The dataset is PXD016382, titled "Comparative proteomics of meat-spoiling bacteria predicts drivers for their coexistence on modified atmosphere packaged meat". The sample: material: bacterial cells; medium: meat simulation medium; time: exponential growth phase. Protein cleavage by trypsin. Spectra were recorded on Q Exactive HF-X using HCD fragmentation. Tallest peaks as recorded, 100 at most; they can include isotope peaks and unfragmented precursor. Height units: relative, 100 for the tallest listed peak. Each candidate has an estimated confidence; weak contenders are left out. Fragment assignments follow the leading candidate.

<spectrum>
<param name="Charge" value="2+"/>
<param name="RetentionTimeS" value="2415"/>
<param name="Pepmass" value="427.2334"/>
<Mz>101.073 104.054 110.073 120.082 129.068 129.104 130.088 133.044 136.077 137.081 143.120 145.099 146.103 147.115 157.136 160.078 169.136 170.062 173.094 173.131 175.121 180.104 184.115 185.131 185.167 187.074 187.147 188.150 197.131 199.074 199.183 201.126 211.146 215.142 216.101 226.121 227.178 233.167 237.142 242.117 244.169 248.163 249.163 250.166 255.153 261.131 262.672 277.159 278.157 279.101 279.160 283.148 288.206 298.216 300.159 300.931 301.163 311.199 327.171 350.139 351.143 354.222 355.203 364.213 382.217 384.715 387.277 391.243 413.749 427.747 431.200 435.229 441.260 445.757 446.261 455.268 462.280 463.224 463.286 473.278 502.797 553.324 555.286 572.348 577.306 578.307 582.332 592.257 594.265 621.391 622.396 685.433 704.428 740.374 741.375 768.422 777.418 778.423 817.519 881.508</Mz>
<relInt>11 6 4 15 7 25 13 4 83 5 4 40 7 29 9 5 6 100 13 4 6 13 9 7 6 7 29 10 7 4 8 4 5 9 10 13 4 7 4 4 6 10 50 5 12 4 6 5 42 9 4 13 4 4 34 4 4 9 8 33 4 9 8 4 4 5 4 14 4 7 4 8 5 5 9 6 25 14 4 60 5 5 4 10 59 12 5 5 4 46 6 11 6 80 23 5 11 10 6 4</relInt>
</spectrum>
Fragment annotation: y1 +K (147.115); y2 +M (278.157); y3 +L (391.243); y4 +A (462.280); y5 +D (577.306); y6 +Y (740.374); b2 +IY (277.159); b4 +DA (463.224); y1-H2O (129.104); y1-NH3 (130.088); y2-NH3 (261.131); a2 (249.163); a4 (435.229); int. DAL (300.159); int. YDA (350.139); int. DALM (431.200); M immonium (104.054); Y immonium (136.077); Y immonium M+1 (137.081); a2 M+1 (250.166); y2 M+1 (279.160); int. DAL M+1 (301.163); int. YDA M+1 (351.143); y4 M+1 (463.286); y5 M+1 (578.307); y6 M+1 (741.375)
Best match: IYDALMK
Est. probability: 0.99
Competing matches: none
Matched intensity: 44%
Cleavages seen: 6 of 6
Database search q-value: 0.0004
Measured neutral mass: 852.452 Da